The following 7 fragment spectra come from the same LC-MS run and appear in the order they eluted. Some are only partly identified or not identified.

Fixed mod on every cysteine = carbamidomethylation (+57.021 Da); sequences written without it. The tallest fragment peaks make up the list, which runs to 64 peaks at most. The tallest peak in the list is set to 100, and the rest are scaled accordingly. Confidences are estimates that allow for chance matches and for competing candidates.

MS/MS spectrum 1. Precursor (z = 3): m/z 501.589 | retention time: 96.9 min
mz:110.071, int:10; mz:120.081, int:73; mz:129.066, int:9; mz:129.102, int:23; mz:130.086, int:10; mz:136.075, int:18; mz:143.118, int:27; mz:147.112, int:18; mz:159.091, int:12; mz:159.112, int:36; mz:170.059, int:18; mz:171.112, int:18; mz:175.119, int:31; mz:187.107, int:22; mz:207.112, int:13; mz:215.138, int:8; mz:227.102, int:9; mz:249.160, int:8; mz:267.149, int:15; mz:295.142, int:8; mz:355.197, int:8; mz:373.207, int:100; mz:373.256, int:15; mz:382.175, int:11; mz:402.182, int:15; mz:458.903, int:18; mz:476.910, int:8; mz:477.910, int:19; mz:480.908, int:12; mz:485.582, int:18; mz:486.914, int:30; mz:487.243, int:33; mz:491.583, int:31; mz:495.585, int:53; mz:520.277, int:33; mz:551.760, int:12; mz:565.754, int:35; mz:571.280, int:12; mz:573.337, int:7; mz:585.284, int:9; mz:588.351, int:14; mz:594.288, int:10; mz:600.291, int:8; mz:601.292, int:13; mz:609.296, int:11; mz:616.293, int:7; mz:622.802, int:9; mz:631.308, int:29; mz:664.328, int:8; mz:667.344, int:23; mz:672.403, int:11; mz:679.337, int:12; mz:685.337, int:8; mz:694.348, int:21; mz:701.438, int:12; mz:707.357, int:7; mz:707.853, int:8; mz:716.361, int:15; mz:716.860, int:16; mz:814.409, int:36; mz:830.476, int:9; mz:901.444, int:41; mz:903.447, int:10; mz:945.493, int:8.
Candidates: unassigned

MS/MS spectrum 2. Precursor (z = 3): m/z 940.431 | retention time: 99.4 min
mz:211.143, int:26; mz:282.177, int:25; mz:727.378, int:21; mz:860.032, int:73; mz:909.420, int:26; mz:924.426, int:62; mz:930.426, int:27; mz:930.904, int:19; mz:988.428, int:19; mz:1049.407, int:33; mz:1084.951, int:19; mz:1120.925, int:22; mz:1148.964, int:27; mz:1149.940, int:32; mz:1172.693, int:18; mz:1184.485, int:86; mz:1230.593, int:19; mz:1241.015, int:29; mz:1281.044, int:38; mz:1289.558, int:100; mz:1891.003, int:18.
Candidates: not identified

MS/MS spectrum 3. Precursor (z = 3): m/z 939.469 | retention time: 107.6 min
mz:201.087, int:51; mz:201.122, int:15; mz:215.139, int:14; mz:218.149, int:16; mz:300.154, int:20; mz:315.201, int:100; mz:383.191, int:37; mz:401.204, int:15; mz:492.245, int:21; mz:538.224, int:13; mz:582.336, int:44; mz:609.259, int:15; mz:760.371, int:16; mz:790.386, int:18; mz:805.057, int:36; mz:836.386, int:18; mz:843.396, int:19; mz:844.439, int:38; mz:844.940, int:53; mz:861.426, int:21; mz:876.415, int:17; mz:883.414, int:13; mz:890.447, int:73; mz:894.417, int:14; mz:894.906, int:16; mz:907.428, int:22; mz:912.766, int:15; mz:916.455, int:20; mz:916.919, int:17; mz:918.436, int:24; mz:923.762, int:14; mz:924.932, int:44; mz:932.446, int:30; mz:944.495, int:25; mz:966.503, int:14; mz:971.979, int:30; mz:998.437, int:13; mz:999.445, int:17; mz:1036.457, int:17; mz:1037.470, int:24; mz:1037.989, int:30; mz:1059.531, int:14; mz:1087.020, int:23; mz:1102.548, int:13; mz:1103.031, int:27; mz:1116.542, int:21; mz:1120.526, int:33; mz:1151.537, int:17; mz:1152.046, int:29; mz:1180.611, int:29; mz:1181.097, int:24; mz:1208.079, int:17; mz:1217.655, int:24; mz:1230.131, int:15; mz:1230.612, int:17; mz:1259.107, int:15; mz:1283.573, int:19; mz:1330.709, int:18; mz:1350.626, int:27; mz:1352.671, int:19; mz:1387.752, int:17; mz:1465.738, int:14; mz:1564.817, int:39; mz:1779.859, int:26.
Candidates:
1. AEVTIEVMYPGFKYQDGDQVVEVAK as its M+1 isotope - 90%
Calculated mass: 2814.3786 Da
Matched intensity: 27%
Protein: Deacylase (BATR1942_10265, A0ABM5LYL4)
Location: 278-302
Protein's organism: Bacillus atrophaeus
Order taken from the database: A1-E2, V7-M8, P10-K13, Y14-Q15, G17-V23, A24-K25
Assignments: b2 (201.087); y2-NH3 (201.122); y2 (218.149); b3 (300.154); b4-H2O (383.191); b4 (401.204); y16^2 (890.447); y9 (944.495); y17^2 (971.979); y10 (1059.531); y19^2 (1087.020); y20^2 (1151.537); y20^2 13C (1152.046); y21^2 (1208.079); b13 (1465.738); y16 (1779.859)

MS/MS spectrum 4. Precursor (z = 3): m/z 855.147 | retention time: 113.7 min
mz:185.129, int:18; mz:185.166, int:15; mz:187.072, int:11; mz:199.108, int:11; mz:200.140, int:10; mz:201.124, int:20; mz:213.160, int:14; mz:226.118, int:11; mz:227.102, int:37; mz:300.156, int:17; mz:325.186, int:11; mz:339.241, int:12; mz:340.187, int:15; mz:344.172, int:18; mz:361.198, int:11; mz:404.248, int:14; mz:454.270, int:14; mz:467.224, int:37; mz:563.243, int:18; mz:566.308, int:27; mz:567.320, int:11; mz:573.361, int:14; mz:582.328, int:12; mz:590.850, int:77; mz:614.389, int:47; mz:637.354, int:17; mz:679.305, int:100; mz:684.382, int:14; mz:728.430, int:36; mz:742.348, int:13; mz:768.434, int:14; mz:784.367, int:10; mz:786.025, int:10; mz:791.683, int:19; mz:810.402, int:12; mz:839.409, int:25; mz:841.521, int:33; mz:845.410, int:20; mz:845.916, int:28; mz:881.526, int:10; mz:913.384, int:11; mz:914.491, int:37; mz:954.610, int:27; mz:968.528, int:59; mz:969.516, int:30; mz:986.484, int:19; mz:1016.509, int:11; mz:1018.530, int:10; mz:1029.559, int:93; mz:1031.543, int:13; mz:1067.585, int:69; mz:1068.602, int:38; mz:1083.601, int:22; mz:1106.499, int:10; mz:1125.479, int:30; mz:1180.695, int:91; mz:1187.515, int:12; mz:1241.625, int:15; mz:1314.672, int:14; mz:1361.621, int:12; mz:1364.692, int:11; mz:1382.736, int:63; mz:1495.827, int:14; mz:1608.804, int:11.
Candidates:
1. ADIFSAHLLVLSDPELLNPIKEK as its M+1 isotope - 99%
Calculated mass: 2561.4105 Da
Matched intensity: 41%
Protein: Phosphoenolpyruvate-protein phosphotransferase (BATR1942_04720, A0ABM5LVL8)
Location: 70-92
Protein's organism: Bacillus atrophaeus
Order taken from the database: A1-D2, F4-H7, S12-D13, P14-E15, P19-I20, K21-K23
Assignments: b2 (187.072); b3 (300.156); LNP internal (325.186); PIK internal (339.241); PEL internal (340.187); y3 (404.248); PELLN internal (567.320); y10-NH3^2 (582.328); b11^2 (590.850); y5 (614.389); y6 (728.430); b7 (742.348); y7 (841.521); y8 (954.610); b9 (968.528); b10 (1067.585); b11 (1180.695); b13 (1382.736); y13 (1495.827); b15 (1608.804)

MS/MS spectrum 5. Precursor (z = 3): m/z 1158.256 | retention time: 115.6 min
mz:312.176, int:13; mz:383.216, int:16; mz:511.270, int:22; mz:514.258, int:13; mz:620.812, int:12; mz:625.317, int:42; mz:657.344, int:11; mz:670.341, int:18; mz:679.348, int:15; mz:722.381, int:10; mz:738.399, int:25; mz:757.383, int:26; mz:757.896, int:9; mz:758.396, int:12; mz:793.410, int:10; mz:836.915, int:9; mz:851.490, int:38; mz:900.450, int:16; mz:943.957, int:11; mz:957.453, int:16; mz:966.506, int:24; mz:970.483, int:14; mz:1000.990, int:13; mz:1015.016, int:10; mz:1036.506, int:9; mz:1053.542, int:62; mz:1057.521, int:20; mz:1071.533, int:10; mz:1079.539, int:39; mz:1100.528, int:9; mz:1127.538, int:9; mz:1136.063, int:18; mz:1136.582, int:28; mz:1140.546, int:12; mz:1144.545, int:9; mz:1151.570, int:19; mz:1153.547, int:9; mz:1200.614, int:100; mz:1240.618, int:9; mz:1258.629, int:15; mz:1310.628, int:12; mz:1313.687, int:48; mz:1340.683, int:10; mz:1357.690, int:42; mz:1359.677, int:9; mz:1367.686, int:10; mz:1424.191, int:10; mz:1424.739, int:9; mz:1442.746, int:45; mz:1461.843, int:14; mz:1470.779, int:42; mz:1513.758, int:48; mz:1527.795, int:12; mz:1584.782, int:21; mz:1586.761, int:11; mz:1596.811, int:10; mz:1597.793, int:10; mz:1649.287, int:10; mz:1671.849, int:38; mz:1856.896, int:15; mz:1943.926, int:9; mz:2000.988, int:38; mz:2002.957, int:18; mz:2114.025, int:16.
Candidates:
1. RDELKDAESITVIGSGQSAAEIFSDLLNGAAHR as its M+2 isotope - 99%
Calculated mass: 3469.7437 Da
Matched intensity: 84%
Protein: L-lysine N6-monooxygenase MbtG (BATR1942_02540, A0ABM5LUN7)
Location: 178-210
Protein's organism: Bacillus atrophaeus
Order taken from the database: R1-L4, K5-D6, A7-E8, S9-T11, G29-A30, H32-R33
Assignments: y2 (312.176); y3 (383.216); y5 (511.270); b4 (514.258); b11-H2O^2 (620.812); y6 (625.317); y12^2 (657.344); b12-H2O^2 (670.341); b12^2 (679.348); y7 (738.399); b6 (757.383); y8 (851.490); b17^2 (900.450); b8 (957.453); y9 (966.506); b19-H2O^2 (970.483); y20^2 (1000.990); b20^2 (1015.016); y10-NH3 (1036.506); y10 (1053.542); y21^2 (1057.521); b21^2 (1079.539); b22^2 (1136.063); b10-NH3 (1140.546); precursor-H2O^3 (1151.570); y11 (1200.614); b11-H2O (1240.618); b11 (1258.629); b25^2 (1310.628); y12 (1313.687); b12-NH3 (1340.683); b12 (1357.690); y13-H2O (1424.739); y13 (1442.746); b13 (1470.779); y14 (1513.758); b14 (1527.795); y15 (1584.782); b15-H2O (1596.811); b15-NH3 (1597.793); y32-NH3^2 (1649.287); b16 (1671.849); y18 (1856.896); y19 (1943.926); y20 (2000.988); y21 (2114.025)

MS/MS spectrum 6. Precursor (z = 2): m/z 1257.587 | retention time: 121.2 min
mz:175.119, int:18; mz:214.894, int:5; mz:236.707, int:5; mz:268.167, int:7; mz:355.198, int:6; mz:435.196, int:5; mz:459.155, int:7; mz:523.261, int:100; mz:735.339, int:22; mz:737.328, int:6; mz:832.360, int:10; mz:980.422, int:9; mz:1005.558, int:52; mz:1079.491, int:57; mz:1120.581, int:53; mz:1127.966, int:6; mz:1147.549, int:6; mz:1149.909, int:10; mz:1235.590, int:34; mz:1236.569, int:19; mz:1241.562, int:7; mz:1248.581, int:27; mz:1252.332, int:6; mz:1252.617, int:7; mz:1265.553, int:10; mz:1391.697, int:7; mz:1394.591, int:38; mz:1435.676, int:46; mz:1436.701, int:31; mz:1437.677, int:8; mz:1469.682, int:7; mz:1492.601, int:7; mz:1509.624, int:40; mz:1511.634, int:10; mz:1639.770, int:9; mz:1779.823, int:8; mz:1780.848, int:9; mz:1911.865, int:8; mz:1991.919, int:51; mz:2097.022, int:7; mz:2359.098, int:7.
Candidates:
1. TAVSLLGLLDDEADVMNPDANYR and a sodium ion in place of a proton (+21.982 Da), position not fixed by the fragments - 40%
Assignments: y1 (175.119); y3-NH3 (435.196); y4 (523.261); y6 (735.339); y7-NH3 (832.360); y8 (980.422); b10 (1005.558); y9 (1079.491); b11 (1120.581); precursor-H2O^2 (1248.581); y11 (1265.553); y12 (1394.591); b14 (1435.676); y13-NH3 (1492.601); y13 (1509.624); b17 (1779.823); b19 (1991.919)

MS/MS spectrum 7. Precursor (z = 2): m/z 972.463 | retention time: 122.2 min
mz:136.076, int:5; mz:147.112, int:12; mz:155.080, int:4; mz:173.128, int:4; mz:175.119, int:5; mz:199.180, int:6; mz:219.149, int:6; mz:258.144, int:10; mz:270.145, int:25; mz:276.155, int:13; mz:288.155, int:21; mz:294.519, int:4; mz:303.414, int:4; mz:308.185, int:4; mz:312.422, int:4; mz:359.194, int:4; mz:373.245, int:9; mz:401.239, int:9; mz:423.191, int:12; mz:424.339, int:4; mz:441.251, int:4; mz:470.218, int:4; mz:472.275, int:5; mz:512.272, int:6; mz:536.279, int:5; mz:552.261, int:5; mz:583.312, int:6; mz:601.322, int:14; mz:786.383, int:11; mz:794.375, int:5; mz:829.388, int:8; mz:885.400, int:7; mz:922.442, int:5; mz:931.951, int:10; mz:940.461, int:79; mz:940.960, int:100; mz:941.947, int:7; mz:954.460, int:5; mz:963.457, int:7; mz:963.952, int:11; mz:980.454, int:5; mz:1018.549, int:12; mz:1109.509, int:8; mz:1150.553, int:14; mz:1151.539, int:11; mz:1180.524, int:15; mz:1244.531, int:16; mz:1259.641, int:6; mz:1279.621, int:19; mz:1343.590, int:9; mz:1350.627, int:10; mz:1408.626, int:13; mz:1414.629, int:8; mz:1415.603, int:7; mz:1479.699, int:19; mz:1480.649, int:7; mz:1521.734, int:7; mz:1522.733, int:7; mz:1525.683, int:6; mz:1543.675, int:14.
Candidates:
1. SSLIEAVAELDEELM[Oxidation]EK + a sodium ion in place of a proton (+21.982 Da) (site open) - 90%
Protein: Elongation factor G (fusA, A0ABN3ZF15)
Location: 212-228
Protein's organism: Bacillus atrophaeus
Assignments: y1 (147.112); y2-H2O (258.144); b3-H2O (270.145); y2 (276.155); b3 (288.155); y3-CH4SO (359.194); a4 (373.245); b4 (401.239); y3 (423.191); y4-CH4SO (472.275); b5-H2O (512.272); y4 (536.279); b6-H2O (583.312); b6 (601.322); y6 (794.375); b9 (922.442); precursor-CH4SO^2 (940.461); precursor-CH4SO^2 13C (940.960); precursor-H2O^2 (963.457); precursor-NH3^2 (963.952); b11 (1150.553); y10 (1244.531); b12 (1279.621); y11 (1343.590); b13 (1408.626); y12 (1414.629); b14 (1521.734); b14 13C (1522.733); y13-H2O (1525.683); y13 (1543.675)

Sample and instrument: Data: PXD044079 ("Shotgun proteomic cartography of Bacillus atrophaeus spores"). Species: Bacillus atrophaeus ATCC 9372. The digesting enzyme was trypsin. Spectrometer: Q Exactive HF.